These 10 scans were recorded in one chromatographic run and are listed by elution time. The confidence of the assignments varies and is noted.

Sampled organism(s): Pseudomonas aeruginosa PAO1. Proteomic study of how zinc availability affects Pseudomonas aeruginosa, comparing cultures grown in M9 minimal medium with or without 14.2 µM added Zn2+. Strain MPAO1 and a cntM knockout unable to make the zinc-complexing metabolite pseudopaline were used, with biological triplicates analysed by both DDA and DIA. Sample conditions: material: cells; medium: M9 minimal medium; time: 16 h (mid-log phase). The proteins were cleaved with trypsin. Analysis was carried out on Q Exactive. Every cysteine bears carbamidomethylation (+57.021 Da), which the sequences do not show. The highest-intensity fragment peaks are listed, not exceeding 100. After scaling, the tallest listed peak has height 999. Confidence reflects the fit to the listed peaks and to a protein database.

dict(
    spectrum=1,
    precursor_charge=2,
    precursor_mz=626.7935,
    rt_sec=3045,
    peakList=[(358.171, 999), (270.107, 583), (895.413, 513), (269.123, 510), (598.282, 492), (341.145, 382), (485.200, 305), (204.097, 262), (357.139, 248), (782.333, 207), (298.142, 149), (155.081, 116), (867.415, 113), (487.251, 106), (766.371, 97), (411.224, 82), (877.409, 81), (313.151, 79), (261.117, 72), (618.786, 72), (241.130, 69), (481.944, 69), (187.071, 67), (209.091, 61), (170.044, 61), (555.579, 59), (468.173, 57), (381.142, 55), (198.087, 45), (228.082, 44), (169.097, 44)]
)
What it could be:
1. LPSGDQPAEPGNA (fairly high, 90%)
Fragment annotation: y4 at 358.171, b9 at 895.413, int(PGN) at 269.123, b6 at 598.282, y4-NH3 at 341.145, int(PSGDQ) at 485.200, y2 at 204.097, int(PSGD) at 357.139, int(PAE) at 298.142, int(PG) at 155.081, a9 at 867.415, b8 at 766.371, b9-H2O at 877.409, y3 at 261.117, y2-NH3 at 187.071, int(PA) at 169.097

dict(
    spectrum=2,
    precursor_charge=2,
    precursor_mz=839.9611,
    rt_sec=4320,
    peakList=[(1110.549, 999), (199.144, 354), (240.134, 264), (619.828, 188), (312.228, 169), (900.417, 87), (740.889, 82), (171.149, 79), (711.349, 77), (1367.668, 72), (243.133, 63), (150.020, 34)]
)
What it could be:
1. VVLEKPIGHDLESSR (fairly high, 90%)
Fragment annotation: y10 at 1110.549, b2 at 199.144, y11^2 at 619.828, b3 at 312.228, y8 at 900.417, y13^2 at 740.889, a2 at 171.149, int(LE) at 243.133

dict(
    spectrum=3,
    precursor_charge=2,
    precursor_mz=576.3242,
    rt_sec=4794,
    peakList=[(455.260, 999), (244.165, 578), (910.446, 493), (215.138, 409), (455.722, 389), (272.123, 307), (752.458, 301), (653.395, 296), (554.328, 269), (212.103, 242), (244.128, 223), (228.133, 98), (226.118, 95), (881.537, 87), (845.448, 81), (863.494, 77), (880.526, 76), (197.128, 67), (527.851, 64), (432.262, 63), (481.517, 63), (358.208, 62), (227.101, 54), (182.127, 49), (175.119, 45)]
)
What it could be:
1. DGVQVVVPNPK (high, 99%)
Fragment annotation: y4 at 455.260, y2 at 244.165, b3 at 272.123, y7 at 752.458, y6 at 653.395, y5 at 554.328, int(PN) at 212.103, a3 at 244.128, int(VQ) at 228.133, y8-NH3 at 863.494, y8 at 880.526, int(VP) at 197.128, y3 at 358.208

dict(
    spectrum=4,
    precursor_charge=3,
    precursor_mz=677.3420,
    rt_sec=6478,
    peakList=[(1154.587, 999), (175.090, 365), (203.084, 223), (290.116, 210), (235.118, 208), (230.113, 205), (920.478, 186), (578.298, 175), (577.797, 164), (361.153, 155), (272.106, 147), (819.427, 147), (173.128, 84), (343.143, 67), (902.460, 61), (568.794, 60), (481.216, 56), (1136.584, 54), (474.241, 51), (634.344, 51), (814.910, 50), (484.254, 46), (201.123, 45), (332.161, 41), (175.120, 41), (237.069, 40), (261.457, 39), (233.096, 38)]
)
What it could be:
1. MASLMTQIPHTSAAQTVSR (fairly high, 90%)
Fragment annotation: y11 at 1154.587, a2 at 175.090, b2 at 203.084, b3 at 290.116, int(PH) at 235.118, int(TQ) at 230.113, y9 at 920.478, y11^2 M+1 at 578.298, y11^2 at 577.797, int(MTQ) at 361.153, b3-H2O at 272.106, y8 at 819.427, int(SL-CO) at 173.128, int(MTQ-H2O) at 343.143, y9-H2O at 902.460, y11-H2O^2 at 568.794, y11-H2O at 1136.584, y12^2 at 634.344, int(SL) at 201.123, int(SLM) at 332.161, y1 at 175.120, int(MT) at 233.096

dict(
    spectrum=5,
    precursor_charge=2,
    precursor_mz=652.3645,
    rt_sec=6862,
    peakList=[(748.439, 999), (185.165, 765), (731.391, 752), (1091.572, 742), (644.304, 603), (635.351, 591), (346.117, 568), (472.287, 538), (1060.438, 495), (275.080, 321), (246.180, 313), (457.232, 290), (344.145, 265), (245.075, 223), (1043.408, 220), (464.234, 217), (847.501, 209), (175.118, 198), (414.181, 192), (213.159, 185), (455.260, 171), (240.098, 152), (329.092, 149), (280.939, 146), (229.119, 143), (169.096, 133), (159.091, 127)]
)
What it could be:
1. VLDEVIYPTVR (high, 99%)
Fragment annotation: y6 at 748.439, a2 at 185.165, y9 at 1091.572, y5 at 635.351, y4 at 472.287, b4 at 457.232, int(DEV) at 344.145, int(DE) at 245.075, y7 at 847.501, y1 at 175.118, b2 at 213.159, y4-NH3 at 455.260, int(LD) at 229.119

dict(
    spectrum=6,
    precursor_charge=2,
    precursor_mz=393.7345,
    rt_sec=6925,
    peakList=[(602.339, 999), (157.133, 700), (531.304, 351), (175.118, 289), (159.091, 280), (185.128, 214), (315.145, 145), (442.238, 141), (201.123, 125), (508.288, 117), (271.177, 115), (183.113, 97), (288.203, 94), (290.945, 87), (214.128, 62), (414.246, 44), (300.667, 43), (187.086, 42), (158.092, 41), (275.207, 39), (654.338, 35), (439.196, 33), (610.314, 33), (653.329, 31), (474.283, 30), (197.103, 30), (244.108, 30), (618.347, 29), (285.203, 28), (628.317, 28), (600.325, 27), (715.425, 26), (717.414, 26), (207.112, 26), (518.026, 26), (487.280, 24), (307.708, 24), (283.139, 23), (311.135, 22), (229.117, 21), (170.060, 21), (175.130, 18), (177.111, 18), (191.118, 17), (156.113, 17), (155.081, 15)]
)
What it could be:
1. ALAGWLR (high, 99%)
Fragment annotation: y5 at 602.339, a2 at 157.133, y4 at 531.304, y1 at 175.118, imm W at 159.091, b2 at 185.128, int(AGW) at 315.145, y2-NH3 at 271.177, y2 at 288.203, y1-NH3 at 158.092, y3 at 474.283, int(GW) at 244.108, y6 at 715.425
Probably co-isolated: GRVEWVEVDLDKK [z=4] - b2 at 214.128, y2 at 275.207, b4 at 442.238, y5 at 618.347, b5 at 628.317, y6 at 717.414

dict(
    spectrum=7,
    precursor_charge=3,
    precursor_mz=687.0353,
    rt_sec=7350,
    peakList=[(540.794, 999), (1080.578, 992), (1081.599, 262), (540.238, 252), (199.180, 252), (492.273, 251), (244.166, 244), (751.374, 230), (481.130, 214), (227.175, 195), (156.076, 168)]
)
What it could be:
1. LLNPQGQEVPPAEFLHAAK (low, 60%)
2. other (low, 40%)
Fragment annotation: y10^2 at 540.794, y10 at 1080.578, int(PQGQE) at 540.238, a2 at 199.180, y9^2 at 492.273, b2 at 227.175

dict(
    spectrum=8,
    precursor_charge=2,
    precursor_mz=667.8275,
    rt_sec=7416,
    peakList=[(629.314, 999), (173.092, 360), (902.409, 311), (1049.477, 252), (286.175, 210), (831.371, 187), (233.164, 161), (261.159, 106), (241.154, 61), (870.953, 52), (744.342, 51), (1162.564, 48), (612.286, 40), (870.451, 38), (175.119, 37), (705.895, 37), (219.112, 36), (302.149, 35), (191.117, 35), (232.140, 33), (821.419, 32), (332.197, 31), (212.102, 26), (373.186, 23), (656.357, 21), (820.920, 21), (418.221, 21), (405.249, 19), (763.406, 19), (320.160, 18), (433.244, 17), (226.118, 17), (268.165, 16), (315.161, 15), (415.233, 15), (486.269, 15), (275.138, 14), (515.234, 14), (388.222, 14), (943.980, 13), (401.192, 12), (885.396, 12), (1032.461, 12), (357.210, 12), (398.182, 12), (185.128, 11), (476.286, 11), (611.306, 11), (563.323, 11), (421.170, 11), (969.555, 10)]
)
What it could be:
1. TALFASDPNWGR (high, 99%)
Fragment annotation: y5 at 629.314, b2 at 173.092, y8 at 902.409, y9 at 1049.477, b3 at 286.175, y7 at 831.371, int(LF-CO) at 233.164, int(LF) at 261.159, y6 at 744.342, y10 at 1162.564, y5-NH3 at 612.286, y1 at 175.119, int(FA) at 219.112, int(FA-CO) at 191.117, y2 at 232.140, int(ALF) at 332.197, int(PN) at 212.102, y3 at 418.221, a4 at 405.249, b4 at 433.244, b3-H2O at 268.165, b4-H2O at 415.233, b5-H2O at 486.269, y4-NH3 at 515.234, y3-NH3 at 401.192, int(PNW) at 398.182, int(AL) at 185.128, int(FASD) at 421.170

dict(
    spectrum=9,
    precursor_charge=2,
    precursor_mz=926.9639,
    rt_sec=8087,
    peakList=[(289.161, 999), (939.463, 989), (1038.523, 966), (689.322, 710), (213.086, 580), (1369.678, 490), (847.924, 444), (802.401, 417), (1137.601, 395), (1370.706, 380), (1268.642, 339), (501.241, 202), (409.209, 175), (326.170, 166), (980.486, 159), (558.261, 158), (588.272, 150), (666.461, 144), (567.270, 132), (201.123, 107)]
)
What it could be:
1. ASPDLTMVVHLTSPDNR (high, 99%)
Fragment annotation: y2 at 289.161, y8 at 939.463, y9 at 1038.523, y6 at 689.322, int(PD) at 213.086, y12 at 1369.678, y15^2 at 847.924, y7 at 802.401, y10 at 1137.601, y11 at 1268.642, y4 at 501.241, int(PDL) at 326.170, int(PDLTM) at 558.261, y5 at 588.272, b6-H2O at 567.270

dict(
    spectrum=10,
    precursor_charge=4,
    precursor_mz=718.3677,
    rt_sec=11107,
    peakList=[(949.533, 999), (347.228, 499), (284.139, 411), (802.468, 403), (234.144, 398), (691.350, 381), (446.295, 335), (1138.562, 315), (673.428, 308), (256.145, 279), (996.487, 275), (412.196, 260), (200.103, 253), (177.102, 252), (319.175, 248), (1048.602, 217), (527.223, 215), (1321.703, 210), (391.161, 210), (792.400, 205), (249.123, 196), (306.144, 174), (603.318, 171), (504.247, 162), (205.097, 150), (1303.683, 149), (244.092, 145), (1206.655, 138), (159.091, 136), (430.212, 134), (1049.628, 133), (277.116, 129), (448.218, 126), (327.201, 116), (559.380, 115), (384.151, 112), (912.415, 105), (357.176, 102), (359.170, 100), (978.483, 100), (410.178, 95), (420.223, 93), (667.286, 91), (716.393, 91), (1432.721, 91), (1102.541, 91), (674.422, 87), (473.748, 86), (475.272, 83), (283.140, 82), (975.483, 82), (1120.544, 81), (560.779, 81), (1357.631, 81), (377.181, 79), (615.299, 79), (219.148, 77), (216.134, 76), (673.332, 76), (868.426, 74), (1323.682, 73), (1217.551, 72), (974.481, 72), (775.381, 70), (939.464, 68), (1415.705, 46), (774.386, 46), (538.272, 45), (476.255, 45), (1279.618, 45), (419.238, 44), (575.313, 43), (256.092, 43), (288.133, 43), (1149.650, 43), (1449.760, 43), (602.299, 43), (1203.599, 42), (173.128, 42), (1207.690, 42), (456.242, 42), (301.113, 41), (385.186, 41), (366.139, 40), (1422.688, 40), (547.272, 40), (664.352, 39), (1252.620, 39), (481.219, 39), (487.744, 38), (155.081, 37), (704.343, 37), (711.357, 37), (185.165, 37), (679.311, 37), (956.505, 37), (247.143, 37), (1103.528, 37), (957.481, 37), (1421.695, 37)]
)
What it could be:
1. AAGFTPLAHGSQPWQDGTVFENLVLSK (high, 99%)
Fragment annotation: y8 at 949.533, y3 at 347.228, int(PW) at 284.139, y7 at 802.468, y2 at 234.144, y4 at 446.295, b12 at 1138.562, y6 at 673.428, int(PW-CO) at 256.145, int(QPW) at 412.196, b3 at 200.103, int(GF-CO) at 177.102, y9 at 1048.602, int(PWQD) at 527.223, y12 at 1321.703, int(FEN) at 391.161, int(FT) at 249.123, int(GFT) at 306.144, int(FENL) at 504.247, int(GF) at 205.097, y12-H2O at 1303.683, int(QD) at 244.092, imm W at 159.091, b5-H2O at 430.212, int(FE) at 277.116, b5 at 448.218, int(NLV) at 327.201, y5 at 559.380, int(ENL) at 357.176, int(HGSQ) at 410.178, a5 at 420.223, y13-NH3 at 1432.721, y8^2 at 475.272, b12-H2O at 1120.544, b12-H2O^2 at 560.779, int(AGFT) at 377.181, int(VF-CO) at 219.148, y2-H2O at 216.134, y17^2 at 974.481, b15^2 at 775.381, int(PLAH) at 419.238, int(GFT-H2O) at 288.133, y10 at 1149.650, y13 at 1449.760, y22-NH3^2 at 1203.599, int(ENLV) at 456.242, int(QDG) at 301.113, b14 M+1 at 1422.688, b14^2 at 711.357, int(VF) at 247.143, parent^3 at 957.481, b14 at 1421.695